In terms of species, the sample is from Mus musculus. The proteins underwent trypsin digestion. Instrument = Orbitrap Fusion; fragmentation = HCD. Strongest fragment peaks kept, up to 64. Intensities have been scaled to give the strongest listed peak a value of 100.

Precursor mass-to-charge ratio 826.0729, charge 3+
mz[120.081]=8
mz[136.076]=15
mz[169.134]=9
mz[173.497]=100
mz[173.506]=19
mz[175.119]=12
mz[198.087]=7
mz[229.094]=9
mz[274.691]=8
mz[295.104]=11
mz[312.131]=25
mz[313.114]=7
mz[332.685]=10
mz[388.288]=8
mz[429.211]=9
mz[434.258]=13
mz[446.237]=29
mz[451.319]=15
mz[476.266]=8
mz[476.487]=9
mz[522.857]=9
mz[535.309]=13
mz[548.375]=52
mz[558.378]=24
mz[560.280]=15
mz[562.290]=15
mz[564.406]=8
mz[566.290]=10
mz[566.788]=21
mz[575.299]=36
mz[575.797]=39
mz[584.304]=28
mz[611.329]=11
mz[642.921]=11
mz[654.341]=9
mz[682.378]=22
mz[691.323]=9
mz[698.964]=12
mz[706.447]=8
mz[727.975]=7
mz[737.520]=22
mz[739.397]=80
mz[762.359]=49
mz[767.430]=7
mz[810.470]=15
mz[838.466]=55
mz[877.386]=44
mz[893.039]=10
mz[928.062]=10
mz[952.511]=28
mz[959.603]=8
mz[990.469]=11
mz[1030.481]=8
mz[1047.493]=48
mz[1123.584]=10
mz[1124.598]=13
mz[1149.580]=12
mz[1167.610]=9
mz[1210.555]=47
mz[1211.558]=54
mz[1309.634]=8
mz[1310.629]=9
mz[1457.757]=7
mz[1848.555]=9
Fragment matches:
  739.40 b4
  838.47 b5
  1211.56 y11 M+1
  762.36 y7
  1047.49 y10
  1210.56 y11
  877.39 y8
  446.24 y4
  952.51 b6
  682.38 b3
  810.47 a5
  560.28 y5
  136.08 immonium Y
  434.26 b1
  535.31 b2
  1149.58 b8-H2O
  175.12 y1
  990.47 y9
  229.09 internal NN
  691.32 y6
  1310.63 y12 M+1
  1167.61 b8
  429.21 y4-NH3
  1309.63 y12
  120.08 immonium F
Peptide call: [TMTpro]-ETFGVNNTVYGIDAMNPSSR (confidence 0.99)
Modifications: a TMTpro tag on the N-terminus | Chemical formula: C100[13C]7H167N27[15N]2O36S | Intensity explained: 49% | Neutral mass: 2475.197 Da | Order not fixed by the main ion series: N7-T8, P17-S19